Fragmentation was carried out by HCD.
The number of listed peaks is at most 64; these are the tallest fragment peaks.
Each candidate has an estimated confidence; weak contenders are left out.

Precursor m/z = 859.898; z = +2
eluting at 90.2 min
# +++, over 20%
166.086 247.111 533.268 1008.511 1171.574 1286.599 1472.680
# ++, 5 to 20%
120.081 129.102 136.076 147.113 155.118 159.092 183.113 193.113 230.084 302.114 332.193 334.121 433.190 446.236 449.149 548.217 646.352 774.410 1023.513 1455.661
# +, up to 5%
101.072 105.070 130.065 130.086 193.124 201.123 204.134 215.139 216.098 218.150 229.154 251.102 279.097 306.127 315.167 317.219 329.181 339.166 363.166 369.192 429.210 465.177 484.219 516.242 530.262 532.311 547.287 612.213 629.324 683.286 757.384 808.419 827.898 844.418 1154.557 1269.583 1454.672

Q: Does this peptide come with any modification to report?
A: Yes, this peptide carries oxidation on M2.

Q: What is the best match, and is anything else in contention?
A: VM[+15.9949]WDYFSQLSNNAK, 0.99

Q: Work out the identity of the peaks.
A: 147.113 = y1, 218.150 = y2, 332.193 = y3, 446.236 = y4, 533.268 = y5, 646.352 = y6, 774.410 = y7, 1008.511 = y9, 1171.574 = y10, 1286.599 = y11, 1472.680 = y12, 247.111 = b2, 433.190 = b3, 548.217 = b4, 129.102 = y1-H2O, 130.086 = y1-NH3, 201.123 = y2-NH3, 315.167 = y3-NH3, 429.210 = y4-NH3, 516.242 = y5-NH3, 629.324 = y6-NH3, 757.384 = y7-NH3, 844.418 = y8-NH3, 1154.557 = y10-NH3, 1269.583 = y11-NH3, 1454.672 = y12-H2O, 1455.661 = y12-NH3, 183.113 = b2-CH4SO, 369.192 = b3-CH4SO, 484.219 = b4-CH4SO, 827.898 = precursor-CH4SO++, 216.098 = int. SQ, 251.102 = int. DY-CO, 279.097 = int. DY, 302.114 = int. WD, 306.127 = int. M[+15.9949]W-CO, 329.181 = int. SQL, 334.121 = int. M[+15.9949]W, 363.166 = int. FSQ, 449.149 = int. M[+15.9949]WD, 465.177 = int. WDY, 612.213 = int. M[+15.9949]WDY, 101.072 = imm(Q), 120.081 = imm(F), 136.076 = imm(Y), 159.092 = imm(W)

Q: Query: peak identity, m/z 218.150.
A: The ion observed at m/z 218.150 is y2. It represents the last 2 residues (AK), charge 1+.

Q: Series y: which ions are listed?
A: y1, y2, y3, y4, y5, y6, y7, y9, y10, y11 and y12.

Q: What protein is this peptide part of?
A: Apolipoprotein A-IV (APOA4, P06727), residues 30 to 43.